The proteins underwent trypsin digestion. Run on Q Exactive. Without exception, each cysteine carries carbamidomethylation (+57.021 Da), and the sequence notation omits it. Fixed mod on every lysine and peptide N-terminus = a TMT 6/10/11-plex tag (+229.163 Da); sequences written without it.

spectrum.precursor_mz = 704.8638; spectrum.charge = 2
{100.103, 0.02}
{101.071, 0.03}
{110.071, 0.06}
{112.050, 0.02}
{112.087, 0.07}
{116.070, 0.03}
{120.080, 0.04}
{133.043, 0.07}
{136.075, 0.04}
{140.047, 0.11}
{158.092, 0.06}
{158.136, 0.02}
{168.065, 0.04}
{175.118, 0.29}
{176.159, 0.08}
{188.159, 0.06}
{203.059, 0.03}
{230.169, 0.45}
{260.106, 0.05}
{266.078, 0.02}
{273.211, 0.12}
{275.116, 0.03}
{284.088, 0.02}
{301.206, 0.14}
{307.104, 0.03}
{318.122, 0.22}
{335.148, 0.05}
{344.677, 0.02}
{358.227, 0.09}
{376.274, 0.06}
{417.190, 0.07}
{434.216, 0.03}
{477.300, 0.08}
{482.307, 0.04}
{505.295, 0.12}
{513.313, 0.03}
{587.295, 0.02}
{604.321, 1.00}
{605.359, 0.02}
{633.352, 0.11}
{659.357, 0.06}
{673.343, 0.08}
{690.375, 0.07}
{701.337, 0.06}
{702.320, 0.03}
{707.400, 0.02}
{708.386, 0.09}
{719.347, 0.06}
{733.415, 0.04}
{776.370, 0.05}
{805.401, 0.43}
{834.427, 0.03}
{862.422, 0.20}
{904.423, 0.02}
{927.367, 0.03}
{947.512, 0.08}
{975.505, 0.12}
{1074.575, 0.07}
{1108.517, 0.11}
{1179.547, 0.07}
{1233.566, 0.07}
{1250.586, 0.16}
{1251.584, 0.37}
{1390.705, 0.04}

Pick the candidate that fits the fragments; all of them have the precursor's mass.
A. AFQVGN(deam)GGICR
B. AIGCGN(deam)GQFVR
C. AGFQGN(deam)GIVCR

It is C, AGFQGN(deam)GIVCR.

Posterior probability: 0.99
Assignments:
ion	m/z
imm Q	101.071
imm R-NH3	112.087
imm F	120.080
imm C(cam)	133.043
y1-NH3	158.092
y1	175.118
intact tag	230.169
int(VC)	260.106
a1	273.211
b1	301.206
y2-NH3	318.122
y2	335.148
b2	358.227
y3-NH3	417.190
y3	434.216
a3	477.300
b3	505.295
y5-NH3	587.295
y5	604.321
a4	605.359
b4	633.352
b5-NH3	673.343
b5	690.375
y6-NH3	702.320
y6	719.347
y7	776.370
b6	805.401
a7	834.427
b7	862.422
y8	904.423
a8	947.512
b8	975.505
b9	1074.575
y10	1108.517